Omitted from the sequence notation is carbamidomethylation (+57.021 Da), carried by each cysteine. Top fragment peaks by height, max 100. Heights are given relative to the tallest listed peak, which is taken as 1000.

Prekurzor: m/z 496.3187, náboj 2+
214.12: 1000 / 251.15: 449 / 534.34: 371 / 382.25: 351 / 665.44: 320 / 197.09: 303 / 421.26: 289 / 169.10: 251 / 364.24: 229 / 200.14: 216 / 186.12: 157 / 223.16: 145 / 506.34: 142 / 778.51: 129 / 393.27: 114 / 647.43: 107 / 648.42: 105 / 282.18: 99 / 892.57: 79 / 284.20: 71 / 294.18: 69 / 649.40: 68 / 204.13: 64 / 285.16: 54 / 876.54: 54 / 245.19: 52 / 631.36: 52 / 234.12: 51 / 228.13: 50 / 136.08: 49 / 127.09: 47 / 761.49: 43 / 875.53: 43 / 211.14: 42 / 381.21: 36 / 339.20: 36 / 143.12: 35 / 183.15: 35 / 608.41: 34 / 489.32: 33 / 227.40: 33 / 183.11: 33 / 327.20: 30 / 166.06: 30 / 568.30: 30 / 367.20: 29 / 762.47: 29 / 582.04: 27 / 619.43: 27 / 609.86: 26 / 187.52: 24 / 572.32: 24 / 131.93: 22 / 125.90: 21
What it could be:
* VNIGLLHLL, probability 0.99
Precursor error: +0.2 ppm | Matched intensity: 64% | Bond coverage: 6 of 8 | From protein: UPF0047 protein YjbQ (yjbQ, P0AF49) | Residues: 33-41 | Protein's organism: Escherichia coli | Cleavage: one end was not made by the enzyme
Fragment matches: a(2) = 186.12; b(2)-NH3 = 197.09; int(NI-CO) = 200.14; b(2) = 214.12; int(LH-CO) = 223.16; int(NI) = 228.13; y(2) = 245.19; int(LH) = 251.15; int(IGL) = 284.20; int(NIG) = 285.16; b(3) = 327.20; y(3)-H2O = 364.24; b(4)-NH3 = 367.20; y(3) = 382.25; int(GLLH) = 421.26; y(5) = 608.41; y(6) = 665.44; y(7) = 778.51; y(8)-NH3 = 875.53; y(8) = 892.57

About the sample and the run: Species listed for the study: Escherichia coli and Saccharomyces cerevisiae. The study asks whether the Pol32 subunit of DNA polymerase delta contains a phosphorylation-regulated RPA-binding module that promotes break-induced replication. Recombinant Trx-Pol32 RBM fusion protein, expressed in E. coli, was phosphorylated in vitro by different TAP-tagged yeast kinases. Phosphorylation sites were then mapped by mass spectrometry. The sample: material: recombinant Trx-Pol32 RBM (aa 248-264) fusion protein expressed in E. coli; treatment: in vitro kinase reaction with TAP-tagged Cka2. The peptides result from digestion with trypsin. Instrument: Orbitrap Exploris 480, HCD.